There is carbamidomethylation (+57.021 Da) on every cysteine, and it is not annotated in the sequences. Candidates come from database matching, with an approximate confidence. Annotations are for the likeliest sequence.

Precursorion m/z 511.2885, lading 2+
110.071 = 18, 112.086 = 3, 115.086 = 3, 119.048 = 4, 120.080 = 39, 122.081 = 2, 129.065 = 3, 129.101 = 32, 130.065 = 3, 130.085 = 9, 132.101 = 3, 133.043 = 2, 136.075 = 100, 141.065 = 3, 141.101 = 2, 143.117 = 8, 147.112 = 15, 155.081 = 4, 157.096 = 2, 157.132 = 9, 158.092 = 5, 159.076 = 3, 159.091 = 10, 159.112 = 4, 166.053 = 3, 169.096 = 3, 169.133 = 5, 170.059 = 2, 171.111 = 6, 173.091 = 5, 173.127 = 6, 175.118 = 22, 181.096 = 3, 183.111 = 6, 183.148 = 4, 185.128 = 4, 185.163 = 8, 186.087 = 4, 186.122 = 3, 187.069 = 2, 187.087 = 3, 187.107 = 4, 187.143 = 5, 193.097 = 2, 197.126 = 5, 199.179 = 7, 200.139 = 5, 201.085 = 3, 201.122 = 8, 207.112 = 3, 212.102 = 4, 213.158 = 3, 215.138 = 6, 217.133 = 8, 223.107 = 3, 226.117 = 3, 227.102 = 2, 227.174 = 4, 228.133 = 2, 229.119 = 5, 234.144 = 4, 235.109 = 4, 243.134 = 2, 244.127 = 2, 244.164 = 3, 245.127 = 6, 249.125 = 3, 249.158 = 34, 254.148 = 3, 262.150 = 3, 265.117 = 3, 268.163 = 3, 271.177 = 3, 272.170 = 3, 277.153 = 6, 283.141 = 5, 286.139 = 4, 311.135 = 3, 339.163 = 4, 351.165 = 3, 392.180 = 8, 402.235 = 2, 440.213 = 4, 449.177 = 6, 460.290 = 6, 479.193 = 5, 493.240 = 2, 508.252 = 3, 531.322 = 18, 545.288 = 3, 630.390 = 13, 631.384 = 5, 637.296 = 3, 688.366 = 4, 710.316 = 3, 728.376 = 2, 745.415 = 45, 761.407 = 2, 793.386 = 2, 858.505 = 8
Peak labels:
- y1, 175.118
- y4, 460.290
- y5, 531.322
- y6, 630.390
- y7, 745.415
- y8, 858.505
- b2, 277.153
- b3, 392.180
- y1-NH3, 158.092
- y2-NH3, 271.177
- a2, 249.158
- int AAT-H2O, 226.117
- int AAT, 244.127
- int DVA, 286.139
- imm R-NH3, 112.086
- imm Y, 136.075
First choice: YLDVAATLR, probability 0.99
Calculated monoisotopic mass: 1020.5604 Da
Intensity explained: 40%
Backbone bonds with an ion: 6 of 8
Measured neutral mass: 1020.562 Da

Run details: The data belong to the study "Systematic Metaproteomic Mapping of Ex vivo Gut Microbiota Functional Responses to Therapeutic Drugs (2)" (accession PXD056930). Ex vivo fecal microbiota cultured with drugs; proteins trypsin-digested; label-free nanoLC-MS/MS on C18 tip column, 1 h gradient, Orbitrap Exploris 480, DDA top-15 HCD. Cleavage enzyme: trypsin. Fragment spectra were generated by HCD and measured on Orbitrap Exploris 480.